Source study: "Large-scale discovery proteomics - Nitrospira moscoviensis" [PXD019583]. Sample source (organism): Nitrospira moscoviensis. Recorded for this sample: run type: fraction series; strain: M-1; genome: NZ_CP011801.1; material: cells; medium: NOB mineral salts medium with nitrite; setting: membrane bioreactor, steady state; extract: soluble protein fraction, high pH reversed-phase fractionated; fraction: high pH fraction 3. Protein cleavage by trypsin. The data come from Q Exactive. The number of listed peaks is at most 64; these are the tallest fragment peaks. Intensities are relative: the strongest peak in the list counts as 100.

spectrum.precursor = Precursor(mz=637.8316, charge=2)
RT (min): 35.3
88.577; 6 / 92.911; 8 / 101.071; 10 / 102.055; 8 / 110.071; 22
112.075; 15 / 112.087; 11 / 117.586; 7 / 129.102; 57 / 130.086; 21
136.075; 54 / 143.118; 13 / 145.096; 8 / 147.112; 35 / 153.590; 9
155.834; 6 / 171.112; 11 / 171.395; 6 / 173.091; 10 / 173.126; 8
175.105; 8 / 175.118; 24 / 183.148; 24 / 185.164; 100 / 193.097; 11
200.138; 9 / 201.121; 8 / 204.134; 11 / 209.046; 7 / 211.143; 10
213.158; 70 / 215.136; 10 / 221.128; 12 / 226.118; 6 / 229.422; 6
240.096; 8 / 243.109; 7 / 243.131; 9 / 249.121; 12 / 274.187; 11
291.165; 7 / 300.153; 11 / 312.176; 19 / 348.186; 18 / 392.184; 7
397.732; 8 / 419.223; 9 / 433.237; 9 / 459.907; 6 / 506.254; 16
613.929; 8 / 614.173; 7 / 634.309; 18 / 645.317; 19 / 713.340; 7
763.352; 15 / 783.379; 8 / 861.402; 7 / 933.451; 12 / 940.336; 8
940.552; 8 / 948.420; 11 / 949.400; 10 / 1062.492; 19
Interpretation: VLEGLEGASAGSGK, 99%
PTMs: none | Calculated monoisotopic mass: 1273.6514 Da | Mass error: -2.2 ppm | Protein match: ATP-binding protein (NITMOv2_0506, A0A0K2G8N2) | Protein positions: 416-429 | Protein's organism: Nitrospira moscoviensis | Order not shown by the fragments: V1-L2, G4-L5, G7-A8
Annotated peaks: 102.055 is imm(E) | 129.102 is y1-H2O | 130.086 is y1-NH3 | 147.112 is y1 | 185.164 is a2 | 204.134 is y2 | 213.158 is b2 | 291.165 is y3 | 300.153 is int LEG | 348.186 is y4 | 419.223 is y5 | 506.254 is y6 | 634.309 is y8 | 763.352 is y9 | 933.451 is y11 | 1062.492 is y12